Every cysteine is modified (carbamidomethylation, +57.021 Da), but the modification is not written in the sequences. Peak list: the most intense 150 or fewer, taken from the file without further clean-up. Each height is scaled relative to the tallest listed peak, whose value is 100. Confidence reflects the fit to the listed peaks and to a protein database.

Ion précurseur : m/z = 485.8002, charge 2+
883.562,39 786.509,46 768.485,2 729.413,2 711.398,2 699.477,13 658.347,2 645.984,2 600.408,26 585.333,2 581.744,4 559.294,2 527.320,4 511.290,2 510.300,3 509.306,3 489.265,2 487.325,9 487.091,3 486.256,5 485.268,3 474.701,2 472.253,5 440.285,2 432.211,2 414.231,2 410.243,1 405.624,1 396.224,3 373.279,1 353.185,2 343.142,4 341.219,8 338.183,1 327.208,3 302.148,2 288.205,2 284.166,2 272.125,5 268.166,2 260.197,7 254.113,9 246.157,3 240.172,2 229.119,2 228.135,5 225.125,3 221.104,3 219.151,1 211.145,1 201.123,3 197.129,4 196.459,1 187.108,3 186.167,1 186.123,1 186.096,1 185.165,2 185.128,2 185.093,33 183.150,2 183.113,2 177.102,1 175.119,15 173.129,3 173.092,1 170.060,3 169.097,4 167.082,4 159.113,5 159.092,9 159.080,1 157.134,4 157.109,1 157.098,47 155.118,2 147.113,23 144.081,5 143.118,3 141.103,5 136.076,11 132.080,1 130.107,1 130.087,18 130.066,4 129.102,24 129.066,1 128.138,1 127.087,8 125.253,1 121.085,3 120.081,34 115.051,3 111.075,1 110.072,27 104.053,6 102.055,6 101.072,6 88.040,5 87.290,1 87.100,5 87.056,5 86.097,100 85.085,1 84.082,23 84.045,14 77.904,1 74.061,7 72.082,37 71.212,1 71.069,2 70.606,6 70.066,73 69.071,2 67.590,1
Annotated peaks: [(86.097, "immonium L/I"), (70.066, "immonium P"), (157.098, "a2"), (786.509, "y7"), (883.562, "y8"), (72.082, "immonium V"), (185.093, "b2"), (600.408, "y5"), (129.102, "y1-H2O"), (84.082, "immonium K-NH3"), (147.113, "y1"), (130.087, "y1-NH3"), (699.477, "y6"), (254.113, "b3-H2O"), (341.219, "int LNL"), (260.197, "y2"), (228.135, "int LN"), (159.113, "int SV-CO"), (87.100, "immonium L/I iso1"), (87.056, "immonium N"), (272.125, "b3"), (167.082, "b2-H2O"), (169.097, "int SV-H2O"), (187.108, "int SV"), (711.398, "b7"), (511.290, "int PSVLN"), (71.069, "immonium P iso1"), (440.285, "int VLNL"), (353.185, "b4-H2O"), (373.279, "y3"), (85.085, "immonium K-NH3 iso1"), (186.096, "b2 iso1"), (130.107, "y1-H2O iso1")]
Suggested sequence: SPSVLNLIK - near certain
Modifications: none
Precursor mass error: -0.0 ppm
Cleavages seen: 7 of 8

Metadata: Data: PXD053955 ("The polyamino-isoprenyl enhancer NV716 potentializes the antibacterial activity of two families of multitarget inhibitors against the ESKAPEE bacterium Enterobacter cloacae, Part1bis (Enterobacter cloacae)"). The sample material stems from Enterobacter cloacae. Cleaved with trypsin. The mass spectrometer used for acquisition was Q Exactive Plus. Note that fragments of known charge are reported as if singly charged.